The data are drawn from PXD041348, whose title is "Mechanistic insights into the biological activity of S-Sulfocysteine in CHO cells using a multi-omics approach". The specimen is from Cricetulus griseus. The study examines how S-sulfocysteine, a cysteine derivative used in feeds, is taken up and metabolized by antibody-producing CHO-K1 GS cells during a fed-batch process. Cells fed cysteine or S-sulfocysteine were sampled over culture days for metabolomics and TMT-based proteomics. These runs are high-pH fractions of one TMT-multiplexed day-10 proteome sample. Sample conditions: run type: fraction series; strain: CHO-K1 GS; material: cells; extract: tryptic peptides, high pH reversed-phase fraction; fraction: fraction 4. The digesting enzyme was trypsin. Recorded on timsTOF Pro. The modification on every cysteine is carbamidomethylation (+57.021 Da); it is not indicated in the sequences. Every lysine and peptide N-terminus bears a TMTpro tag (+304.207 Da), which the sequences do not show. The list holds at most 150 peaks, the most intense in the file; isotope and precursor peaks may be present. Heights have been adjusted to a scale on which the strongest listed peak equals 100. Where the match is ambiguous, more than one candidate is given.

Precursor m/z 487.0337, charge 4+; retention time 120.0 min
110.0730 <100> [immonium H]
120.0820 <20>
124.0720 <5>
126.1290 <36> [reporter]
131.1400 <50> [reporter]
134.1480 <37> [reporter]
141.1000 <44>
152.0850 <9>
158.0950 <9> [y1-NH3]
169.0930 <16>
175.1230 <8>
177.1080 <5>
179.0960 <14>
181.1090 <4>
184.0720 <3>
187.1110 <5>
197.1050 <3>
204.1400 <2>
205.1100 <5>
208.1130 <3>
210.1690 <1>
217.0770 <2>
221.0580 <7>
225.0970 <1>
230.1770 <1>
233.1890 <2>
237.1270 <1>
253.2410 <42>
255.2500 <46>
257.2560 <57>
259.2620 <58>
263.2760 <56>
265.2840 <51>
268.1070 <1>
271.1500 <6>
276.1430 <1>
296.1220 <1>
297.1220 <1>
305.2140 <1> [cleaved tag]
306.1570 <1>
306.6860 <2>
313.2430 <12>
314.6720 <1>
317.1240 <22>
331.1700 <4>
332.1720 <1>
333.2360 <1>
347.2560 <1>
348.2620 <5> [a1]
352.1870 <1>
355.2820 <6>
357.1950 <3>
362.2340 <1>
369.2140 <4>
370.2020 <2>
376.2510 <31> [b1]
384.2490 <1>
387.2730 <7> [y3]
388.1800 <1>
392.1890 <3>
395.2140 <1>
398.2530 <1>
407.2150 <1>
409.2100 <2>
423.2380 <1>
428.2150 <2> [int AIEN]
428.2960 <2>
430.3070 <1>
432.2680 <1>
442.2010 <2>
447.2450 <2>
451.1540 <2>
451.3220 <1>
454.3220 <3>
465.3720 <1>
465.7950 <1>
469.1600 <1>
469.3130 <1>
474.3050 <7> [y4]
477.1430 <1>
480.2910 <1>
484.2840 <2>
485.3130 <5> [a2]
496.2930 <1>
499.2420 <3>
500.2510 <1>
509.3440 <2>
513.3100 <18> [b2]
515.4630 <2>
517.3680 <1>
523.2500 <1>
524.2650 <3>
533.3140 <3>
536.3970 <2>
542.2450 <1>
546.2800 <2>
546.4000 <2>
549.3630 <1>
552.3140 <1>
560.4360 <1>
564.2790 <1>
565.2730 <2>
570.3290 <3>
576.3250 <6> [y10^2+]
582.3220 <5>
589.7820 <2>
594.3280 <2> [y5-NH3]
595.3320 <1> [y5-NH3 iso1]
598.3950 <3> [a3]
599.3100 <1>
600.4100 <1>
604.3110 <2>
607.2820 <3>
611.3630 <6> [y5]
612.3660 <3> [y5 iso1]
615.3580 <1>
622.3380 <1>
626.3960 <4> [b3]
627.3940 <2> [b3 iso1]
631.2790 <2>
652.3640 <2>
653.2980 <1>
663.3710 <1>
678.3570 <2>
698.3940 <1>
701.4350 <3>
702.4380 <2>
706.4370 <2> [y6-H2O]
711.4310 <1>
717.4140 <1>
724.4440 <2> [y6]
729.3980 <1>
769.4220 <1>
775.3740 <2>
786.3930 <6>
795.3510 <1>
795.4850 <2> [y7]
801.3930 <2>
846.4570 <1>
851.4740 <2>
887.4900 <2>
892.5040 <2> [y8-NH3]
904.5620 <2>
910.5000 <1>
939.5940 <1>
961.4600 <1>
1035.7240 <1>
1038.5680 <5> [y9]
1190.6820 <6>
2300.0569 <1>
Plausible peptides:
  AHLPAIENAIHSVLR - probable, 90%
Formula: C81[13C]7H146N24[15N]2O23
Monoisotopic mass: 1944.1230 Da
Explained intensity: 34%
Bond coverage: 10 of 14
Taxon: Cricetulus griseus
Observed mass: 1944.106 Da
Order taken from the database: P4-A5, E7-N8, V13-R15